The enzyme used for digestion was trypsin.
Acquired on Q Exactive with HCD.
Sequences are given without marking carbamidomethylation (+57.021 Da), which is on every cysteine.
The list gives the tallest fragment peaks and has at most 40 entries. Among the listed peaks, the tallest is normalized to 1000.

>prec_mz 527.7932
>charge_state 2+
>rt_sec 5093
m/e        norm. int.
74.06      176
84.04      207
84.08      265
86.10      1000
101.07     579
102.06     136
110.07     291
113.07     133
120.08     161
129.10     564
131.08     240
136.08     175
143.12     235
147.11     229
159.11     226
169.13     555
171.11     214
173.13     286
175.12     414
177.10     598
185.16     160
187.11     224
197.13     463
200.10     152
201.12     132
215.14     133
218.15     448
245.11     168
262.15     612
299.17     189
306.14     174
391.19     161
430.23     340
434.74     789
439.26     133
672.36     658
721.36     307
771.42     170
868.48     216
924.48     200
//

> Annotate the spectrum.
147.11 is y1 +K | 218.15 is y2 +A | 430.23 is y4 +PD | 672.36 is y6 +LE | 771.42 is y7 +V | 868.48 is y8 +P | 434.74 is y8^2 | 187.11 is b2 +VS | 129.10 is y1-H2O | 201.12 is y2-NH3 | 159.11 is a2 | 439.26 is int(PVLE) | 84.04 is E-H2O immonium | 84.08 is K-NH3 immonium | 86.10 is L/I immonium | 102.06 is E immonium

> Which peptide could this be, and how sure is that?
VSPVLEPDAK
Match confidence: very high, 99%

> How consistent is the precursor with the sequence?
With a calculated m/z of 527.7926, the error comes to +1.2 ppm.